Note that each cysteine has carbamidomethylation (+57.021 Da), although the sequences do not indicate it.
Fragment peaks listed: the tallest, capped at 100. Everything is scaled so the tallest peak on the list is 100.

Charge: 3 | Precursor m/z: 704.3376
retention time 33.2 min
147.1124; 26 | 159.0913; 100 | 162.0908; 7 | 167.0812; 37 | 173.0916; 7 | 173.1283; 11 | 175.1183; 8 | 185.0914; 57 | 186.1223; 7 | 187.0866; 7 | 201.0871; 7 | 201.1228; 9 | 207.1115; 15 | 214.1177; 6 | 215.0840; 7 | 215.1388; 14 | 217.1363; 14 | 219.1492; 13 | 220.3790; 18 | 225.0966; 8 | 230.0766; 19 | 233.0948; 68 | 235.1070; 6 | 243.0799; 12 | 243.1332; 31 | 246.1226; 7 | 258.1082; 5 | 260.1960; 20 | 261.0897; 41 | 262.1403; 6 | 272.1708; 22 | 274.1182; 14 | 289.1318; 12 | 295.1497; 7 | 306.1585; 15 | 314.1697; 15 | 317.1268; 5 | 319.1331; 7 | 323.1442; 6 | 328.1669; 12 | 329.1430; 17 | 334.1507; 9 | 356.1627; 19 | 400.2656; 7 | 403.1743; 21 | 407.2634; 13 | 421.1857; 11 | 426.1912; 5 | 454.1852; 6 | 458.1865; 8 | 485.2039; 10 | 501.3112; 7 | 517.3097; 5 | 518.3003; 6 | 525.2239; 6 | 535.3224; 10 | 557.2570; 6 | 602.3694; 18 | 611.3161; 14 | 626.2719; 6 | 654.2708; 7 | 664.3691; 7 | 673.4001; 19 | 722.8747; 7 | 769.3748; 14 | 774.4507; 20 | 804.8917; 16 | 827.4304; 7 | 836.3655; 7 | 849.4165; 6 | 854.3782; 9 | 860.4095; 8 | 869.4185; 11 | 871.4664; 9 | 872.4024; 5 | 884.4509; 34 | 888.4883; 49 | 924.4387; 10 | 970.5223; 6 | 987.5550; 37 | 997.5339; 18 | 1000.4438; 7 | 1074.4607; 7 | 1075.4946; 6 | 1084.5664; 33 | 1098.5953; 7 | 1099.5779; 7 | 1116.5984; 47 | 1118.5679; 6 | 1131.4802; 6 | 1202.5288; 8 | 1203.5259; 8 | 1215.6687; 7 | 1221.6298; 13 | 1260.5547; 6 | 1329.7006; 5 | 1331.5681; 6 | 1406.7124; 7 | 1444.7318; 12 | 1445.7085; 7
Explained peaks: 147.1124 -> y1, 260.1960 -> y2, 407.2634 -> y3, 535.3224 -> y4, 664.3691 -> y5, 827.4304 -> y6, 884.4509 -> y7, 997.5339 -> y8, 1084.5664 -> y9, 1221.6298 -> y10, 611.3161 -> y10²⁺, 1406.7124 -> y13, 769.3748 -> y14²⁺, 804.8917 -> y15²⁺, 869.4185 -> y16²⁺, 261.0897 -> b2, 517.3097 -> y4-H2O, 518.3003 -> y4-NH3, 860.4095 -> y16-H2O²⁺, 243.0799 -> b2-H2O, 356.1627 -> b3-H2O, 485.2039 -> b4-H2O, 233.0948 -> a2, 314.1697 -> int(IEA), 317.1268 -> int(AMGG), 323.1442 -> int(GGAH)
Call: EMIEAMGGAHSIGYEQFLK
Chance of being right: 0.99
Mods: none | Molecular formula: C93H143N23O29S2 | Theoretical neutral mass: 2109.9863 Da | Precursor error: +2.2 ppm | Matched intensity: 31% | Protein: phosphatidylinositol 3-kinase (PF3D7_0515300, Q8I3V5) | Species: Plasmodium falciparum

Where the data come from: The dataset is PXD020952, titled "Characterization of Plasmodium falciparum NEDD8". The biological material was derived from Plasmodium falciparum D10. Experimental condition: strain: D10; material: asexual erythrocytic stage parasites (saponin-isolated); treatment: anti-HA immunoprecipitation; medium: RPMI1640-albumax in human erythrocytes; time: asynchronous culture; extract: anti-HA immunoprecipitate, in-gel trypsin digest. The sample was digested using trypsin. For these measurements the instrument was Q Exactive HF and fragmentation was done by HCD.